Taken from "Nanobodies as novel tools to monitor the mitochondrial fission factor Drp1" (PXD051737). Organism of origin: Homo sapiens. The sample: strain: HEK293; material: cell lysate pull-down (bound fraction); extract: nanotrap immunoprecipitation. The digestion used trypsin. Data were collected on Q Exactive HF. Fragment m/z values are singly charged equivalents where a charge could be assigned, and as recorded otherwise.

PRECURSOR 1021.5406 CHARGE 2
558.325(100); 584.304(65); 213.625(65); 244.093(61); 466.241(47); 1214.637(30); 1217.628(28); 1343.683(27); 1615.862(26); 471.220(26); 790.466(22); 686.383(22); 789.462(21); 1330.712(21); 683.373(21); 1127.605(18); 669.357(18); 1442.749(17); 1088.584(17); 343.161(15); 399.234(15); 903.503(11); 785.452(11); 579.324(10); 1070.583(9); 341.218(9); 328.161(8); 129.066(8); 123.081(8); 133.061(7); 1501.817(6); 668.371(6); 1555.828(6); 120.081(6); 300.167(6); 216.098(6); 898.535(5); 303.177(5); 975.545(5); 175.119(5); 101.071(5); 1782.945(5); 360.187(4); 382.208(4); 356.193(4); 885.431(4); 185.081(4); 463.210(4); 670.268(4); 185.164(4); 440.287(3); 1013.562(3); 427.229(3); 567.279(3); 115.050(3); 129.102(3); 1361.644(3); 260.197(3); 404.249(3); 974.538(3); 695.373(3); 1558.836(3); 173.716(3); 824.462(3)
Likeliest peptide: no reliable match